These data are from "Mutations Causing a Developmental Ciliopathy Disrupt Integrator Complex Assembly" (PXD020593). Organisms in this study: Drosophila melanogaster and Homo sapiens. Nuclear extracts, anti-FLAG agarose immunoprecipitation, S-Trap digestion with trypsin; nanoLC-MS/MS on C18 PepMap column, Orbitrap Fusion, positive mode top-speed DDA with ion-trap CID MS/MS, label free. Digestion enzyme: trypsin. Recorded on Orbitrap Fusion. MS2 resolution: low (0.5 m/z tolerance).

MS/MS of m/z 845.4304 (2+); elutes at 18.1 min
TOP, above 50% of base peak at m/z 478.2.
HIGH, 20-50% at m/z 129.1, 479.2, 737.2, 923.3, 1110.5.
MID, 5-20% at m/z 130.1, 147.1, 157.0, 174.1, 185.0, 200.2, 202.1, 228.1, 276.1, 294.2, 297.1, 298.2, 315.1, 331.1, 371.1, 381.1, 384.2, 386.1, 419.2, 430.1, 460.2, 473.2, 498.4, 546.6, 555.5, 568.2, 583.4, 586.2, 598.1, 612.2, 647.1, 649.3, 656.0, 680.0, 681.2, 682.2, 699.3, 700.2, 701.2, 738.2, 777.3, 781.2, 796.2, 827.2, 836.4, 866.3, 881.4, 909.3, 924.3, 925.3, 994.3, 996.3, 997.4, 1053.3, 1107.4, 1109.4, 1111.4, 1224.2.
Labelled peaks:
- 129.1: y1-H2O
- 147.1: y1
- 276.1: y2
- 555.5: a5
- 583.4: b5
- 777.3: y7
- 836.4: prec-H2O++
- 1107.4: y10
Candidate peptides:
  KIEVLNTDSADDIEK, 0.90
Modifications: none; Calculated monoisotopic mass: 1688.8469 Da; Error: -0.4 ppm; Explained intensity: 11%; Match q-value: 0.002; Organism: Drosophila melanogaster; Measured neutral mass: 1688.846 Da; Stretches of unproven order: K1-L5, N6-D8, S9-I13